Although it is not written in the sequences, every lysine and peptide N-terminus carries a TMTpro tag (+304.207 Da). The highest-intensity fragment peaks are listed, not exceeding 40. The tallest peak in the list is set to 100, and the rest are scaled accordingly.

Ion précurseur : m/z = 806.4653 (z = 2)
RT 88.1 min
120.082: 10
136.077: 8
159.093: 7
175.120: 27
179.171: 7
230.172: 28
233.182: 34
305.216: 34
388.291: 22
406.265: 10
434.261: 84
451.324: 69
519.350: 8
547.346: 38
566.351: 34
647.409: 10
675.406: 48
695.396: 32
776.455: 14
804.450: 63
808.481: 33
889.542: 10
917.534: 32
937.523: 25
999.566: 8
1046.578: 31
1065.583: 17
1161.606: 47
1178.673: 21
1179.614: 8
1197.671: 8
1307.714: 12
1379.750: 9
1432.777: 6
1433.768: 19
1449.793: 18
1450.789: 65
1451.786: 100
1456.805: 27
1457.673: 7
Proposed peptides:
1) EIQELEDK (60%)
2) EIQEELDK (15%)
Measured neutral mass: 1610.916 Da
What each peak is, taking the likeliest candidate:
y(1) +K: 451.32
y(2) +D: 566.35
y(3) +E: 695.40
y(4) +L: 808.48
y(5) +E: 937.52
y(6) +Q: 1065.58
y(7) +I: 1178.67
b(1) +E: 434.26
b(2) +I: 547.35
b(3) +Q: 675.41
b(4) +E: 804.45
b(5) +L: 917.53
b(6) +E: 1046.58
b(7) +D: 1161.61
a(1): 406.27
a(2): 519.35
a(3): 647.41
a(4): 776.46
a(5): 889.54
whole tag: 305.22

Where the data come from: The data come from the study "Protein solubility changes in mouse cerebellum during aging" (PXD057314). In terms of species, the sample is from Mus musculus. Sample details: run type: fraction series; material: cerebellum; fraction: 42. enzyme=trypsin. Which instrument and fragmentation? Orbitrap Exploris 480 and HCD.